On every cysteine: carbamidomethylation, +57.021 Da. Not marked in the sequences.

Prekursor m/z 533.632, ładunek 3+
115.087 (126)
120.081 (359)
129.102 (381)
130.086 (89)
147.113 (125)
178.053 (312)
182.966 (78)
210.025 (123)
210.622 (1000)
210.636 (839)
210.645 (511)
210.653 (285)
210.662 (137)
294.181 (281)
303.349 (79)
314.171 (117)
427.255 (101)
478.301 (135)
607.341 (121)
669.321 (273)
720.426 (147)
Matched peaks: y1 (147.113), y2 (294.181), y4 (478.301), y5 (607.341), y6 (720.426), b7 (669.321), y1-H2O (129.102), y1-NH3 (130.086), a2 (115.087), internal-IEA (314.171), internal-LIEA (427.255), imm(F) (120.081)
Putative peptide: AAKPEDGPLIEALFK
ID confidence: very likely
Also possible: nothing close
Calculated monoisotopic mass: 1597.8716 Da | Share of listed intensity explained: 40% | Observed mass: 1597.874 Da | Stretches of unproven order: A1-G7, P8-L9, A12-L13

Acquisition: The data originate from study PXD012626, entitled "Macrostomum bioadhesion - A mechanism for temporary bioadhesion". Sample source (organism): Macrostomum lignano. The sample: strain: DV1; material: tail tissue; extract: deglycosylated. Proteins were digested with trypsin. Instrument: Q Exactive, HCD.